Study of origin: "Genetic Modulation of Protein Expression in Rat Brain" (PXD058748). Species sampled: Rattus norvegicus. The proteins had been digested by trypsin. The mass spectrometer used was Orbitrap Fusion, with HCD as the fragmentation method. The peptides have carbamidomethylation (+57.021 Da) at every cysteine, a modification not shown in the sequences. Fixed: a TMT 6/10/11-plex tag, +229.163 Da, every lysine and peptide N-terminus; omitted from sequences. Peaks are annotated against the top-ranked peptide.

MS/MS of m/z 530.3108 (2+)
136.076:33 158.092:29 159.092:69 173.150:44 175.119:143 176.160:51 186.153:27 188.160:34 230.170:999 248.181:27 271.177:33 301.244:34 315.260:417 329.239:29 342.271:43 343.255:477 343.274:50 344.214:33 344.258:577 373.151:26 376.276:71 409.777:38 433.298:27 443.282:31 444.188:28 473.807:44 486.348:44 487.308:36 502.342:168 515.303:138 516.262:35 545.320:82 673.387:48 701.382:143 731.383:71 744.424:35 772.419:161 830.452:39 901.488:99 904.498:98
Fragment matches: y1 +R (175.119) | y4 +WAI (545.320) | y6 +GE (731.383) | b1 +V (329.239) | b3 +GE (515.303) | b4 +W (701.382) | b5 +A (772.419) | y1-NH3 (158.092) | y2-NH3 (271.177) | a1 (301.244) | a3 (487.308) | a4 (673.387) | a5 (744.424) | internal GEW (373.151) | internal GEWA (444.188) | imm(W) (159.092) | cleaved tag (230.170)
Likeliest peptide: VGEWAIR (confidence 0.99)
Formula: C46[13C]4H79N12[15N]O12 | Error: -0.5 ppm | Share of listed intensity explained: 46% | Bond coverage: 5 of 6 | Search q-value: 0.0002 | Organism: Rattus norvegicus | Observed mass: 1058.607 Da